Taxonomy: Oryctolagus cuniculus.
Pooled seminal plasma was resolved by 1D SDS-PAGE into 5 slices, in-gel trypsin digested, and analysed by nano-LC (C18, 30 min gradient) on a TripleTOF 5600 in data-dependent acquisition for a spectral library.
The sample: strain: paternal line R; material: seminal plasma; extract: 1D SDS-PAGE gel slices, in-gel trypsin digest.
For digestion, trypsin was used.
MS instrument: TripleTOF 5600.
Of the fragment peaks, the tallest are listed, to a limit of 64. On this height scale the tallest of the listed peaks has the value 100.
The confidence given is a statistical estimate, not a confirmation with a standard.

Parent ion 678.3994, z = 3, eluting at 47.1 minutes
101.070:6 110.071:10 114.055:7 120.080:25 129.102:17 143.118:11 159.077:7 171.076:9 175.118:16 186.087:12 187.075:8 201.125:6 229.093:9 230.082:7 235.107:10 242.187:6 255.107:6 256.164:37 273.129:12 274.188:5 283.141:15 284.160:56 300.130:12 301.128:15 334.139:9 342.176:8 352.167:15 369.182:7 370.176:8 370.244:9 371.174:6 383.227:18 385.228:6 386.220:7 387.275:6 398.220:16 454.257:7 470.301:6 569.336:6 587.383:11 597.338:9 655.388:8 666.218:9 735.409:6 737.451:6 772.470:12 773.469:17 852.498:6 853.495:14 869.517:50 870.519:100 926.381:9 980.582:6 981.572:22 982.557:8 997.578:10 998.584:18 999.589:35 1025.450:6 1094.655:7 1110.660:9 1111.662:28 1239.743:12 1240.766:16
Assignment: [Acetyl]-AGLVANNLKLQPGQSLLVR
Probability: 99%
Mods: acetylation on the N-terminus; Calculated mass: 2032.1793 Da; Precursor error: -1.4 ppm; Explained intensity: 34%; Bond coverage: 12 of 18; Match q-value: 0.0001; Protein: Galectin (LGALS1, G1TPZ1); Protein's organism: Oryctolagus cuniculus; Stretches of unproven order: A5-K9, G13-Q14, S15-L16
Fragment ions:
Imm-Q 101.07
b1 114.06
b2 171.08
y1 175.12
a3 256.16
y2 274.19
int. QPG 283.14
b3 284.16
int. ANN 300.13
int. NNL 342.18
y3-NH3 370.24
b4 383.23
y3 387.28
y5 587.38
y7 772.47
y8-NH3 852.50
y8 869.52
y9 997.58
y10 1110.66